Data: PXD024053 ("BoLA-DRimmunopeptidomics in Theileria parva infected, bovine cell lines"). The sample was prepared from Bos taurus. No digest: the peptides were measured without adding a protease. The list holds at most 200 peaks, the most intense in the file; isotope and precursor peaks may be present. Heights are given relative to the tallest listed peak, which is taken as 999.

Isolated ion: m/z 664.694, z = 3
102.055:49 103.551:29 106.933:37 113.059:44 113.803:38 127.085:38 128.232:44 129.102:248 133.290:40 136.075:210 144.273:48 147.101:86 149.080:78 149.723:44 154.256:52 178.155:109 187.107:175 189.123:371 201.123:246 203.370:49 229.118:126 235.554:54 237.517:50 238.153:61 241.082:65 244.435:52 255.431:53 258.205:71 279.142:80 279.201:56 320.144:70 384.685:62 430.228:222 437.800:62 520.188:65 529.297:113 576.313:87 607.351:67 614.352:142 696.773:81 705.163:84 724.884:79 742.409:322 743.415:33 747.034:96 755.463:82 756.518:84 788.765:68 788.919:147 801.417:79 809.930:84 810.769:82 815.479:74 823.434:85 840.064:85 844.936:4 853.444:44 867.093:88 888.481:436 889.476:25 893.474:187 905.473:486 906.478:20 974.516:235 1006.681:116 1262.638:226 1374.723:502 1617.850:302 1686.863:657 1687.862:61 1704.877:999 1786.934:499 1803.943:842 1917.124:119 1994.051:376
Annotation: y2 189.123 | y9 974.516 | b2 229.118 | b6 614.352 | b7 742.409 | b8 905.473 | b12 1374.723 | b14 1617.850 | b15 1704.877 | b16 1803.943 | y15-NH3++ 823.434 | b15-H2O 1686.863 | b16-NH3 1786.934 | b16-H2O++ 893.474 | a2 201.123 | int. SV 187.107 | int. KDSV 430.228 | imm(E) 102.055 | imm(Y) 136.075 | b7 M+1 743.415 | b8 M+1 906.478 | b15-H2O M+1 1687.862
Candidate: DITKGVQYLNEIKDSVVA, probability 99%
Formula: C88H146N22O30
Calculated mass: 1991.0575 Da
Share of listed intensity explained: 60%
Source protein: Elongation factor 2 (EEF2, Q3SYU2)
Residues: 664-681
Precursor neutral mass: 1991.060 Da